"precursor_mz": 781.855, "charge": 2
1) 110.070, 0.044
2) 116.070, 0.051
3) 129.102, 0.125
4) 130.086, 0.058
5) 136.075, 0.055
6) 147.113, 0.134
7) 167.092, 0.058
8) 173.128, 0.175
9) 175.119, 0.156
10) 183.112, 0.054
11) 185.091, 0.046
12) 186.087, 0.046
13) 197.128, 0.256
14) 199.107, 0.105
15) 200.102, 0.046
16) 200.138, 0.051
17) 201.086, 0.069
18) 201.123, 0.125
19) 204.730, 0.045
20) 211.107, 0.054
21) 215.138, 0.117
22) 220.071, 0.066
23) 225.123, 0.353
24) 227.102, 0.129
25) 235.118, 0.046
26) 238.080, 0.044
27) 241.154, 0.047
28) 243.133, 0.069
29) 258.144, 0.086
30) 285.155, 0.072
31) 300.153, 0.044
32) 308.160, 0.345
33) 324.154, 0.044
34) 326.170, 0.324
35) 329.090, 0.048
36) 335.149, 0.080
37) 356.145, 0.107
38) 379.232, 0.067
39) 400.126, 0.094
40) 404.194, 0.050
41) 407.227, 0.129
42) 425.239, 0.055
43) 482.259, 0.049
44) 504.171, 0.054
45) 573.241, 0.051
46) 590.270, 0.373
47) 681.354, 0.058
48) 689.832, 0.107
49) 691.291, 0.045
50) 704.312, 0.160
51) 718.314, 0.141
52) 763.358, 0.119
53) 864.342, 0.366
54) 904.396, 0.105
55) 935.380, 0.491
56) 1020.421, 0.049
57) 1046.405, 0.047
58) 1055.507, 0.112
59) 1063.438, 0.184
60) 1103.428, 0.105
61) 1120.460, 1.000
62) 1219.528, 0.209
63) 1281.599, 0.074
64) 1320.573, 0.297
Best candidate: [+42.0106]-TVTVGQAC[+57.0215]NPSAC[+57.0215]R
Conf.: 99%
Mods: acetylation on the N-terminus, carbamidomethylation on C8 and carbamidomethylation on C13
Order not fixed by the main ion series: T1-V2, P10-A12
Explained peaks: 116.070 -> a1 | 173.128 -> internal VT-CO | 175.119 -> y1 | 183.112 -> internal VT-H2O | 185.091 -> internal PS | 186.087 -> internal GQ | 200.102 -> internal QA | 201.123 -> internal VT | 215.138 -> a2 | 225.123 -> b2-H2O | 243.133 -> b2 | 258.144 -> internal TVG | 285.155 -> internal VGQ | 326.170 -> b3-H2O | 335.149 -> y2 | 425.239 -> b4-H2O | 482.259 -> b5-H2O | 573.241 -> y5-NH3 | 590.270 -> y5 | 681.354 -> b7-H2O | 704.312 -> y6 | 864.342 -> y7 | 935.380 -> y8 | 1046.405 -> y9-NH3 | 1063.438 -> y9 | 1103.428 -> y10-NH3 | 1120.460 -> y10 | 1219.528 -> y11 | 1320.573 -> y12

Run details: Species of origin: Homo sapiens. Fragmentation type: HCD.